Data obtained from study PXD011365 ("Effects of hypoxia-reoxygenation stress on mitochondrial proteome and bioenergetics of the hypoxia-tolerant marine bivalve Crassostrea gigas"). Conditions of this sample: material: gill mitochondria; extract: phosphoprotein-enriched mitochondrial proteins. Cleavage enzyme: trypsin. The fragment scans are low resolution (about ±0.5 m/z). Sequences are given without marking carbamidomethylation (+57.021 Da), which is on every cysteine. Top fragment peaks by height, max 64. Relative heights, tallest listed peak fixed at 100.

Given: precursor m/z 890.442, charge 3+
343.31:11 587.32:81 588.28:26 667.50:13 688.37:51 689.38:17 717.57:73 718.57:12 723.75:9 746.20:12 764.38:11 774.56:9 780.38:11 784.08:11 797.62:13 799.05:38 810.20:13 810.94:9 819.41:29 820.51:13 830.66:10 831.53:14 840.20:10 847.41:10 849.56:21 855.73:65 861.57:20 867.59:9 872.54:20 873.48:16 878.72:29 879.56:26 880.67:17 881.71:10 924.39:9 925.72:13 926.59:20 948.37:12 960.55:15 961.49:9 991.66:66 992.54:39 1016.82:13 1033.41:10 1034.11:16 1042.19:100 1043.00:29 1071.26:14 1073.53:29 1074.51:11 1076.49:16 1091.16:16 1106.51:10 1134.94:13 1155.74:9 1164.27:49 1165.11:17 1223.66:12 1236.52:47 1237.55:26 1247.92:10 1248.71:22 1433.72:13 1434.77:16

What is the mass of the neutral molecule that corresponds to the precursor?
Multiplying (m/z − 1.00728) by 3 gives a neutral mass of 2668.304 Da.

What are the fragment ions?
- 343.31: y3
- 587.32: y5
- 688.37: y6
- 819.41: y7
- 948.37: y8
- 1076.49: y9
- 1223.66: y10
- 1433.72: y12
- 717.57: y12++
- 799.05: y13++
- 855.73: y14++
- 764.38: b7
- 960.55: b9
- 1073.53: b10
- 1236.52: b11
- 667.50: b12++
- 723.75: b13++
- 797.62: b14++
- 861.57: b15++
- 991.66: b17++
- 1042.19: b18++
- 1164.27: b20++
- 588.28: y5 isotope
- 689.38: y6 isotope
- 820.51: y7 isotope
- 961.49: b9 isotope
- 1074.51: b10 isotope
- 1237.55: b11 isotope

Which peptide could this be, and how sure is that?
GYDANKDPVLYPIFQEMTPFPAR - 0.99

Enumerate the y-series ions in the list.
y3, y5, y6, y7, y8, y9, y10, y12, y13 and y14.

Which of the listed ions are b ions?
b7, b9, b10, b11, b12, b13, b14, b15, b17, b18 and b20.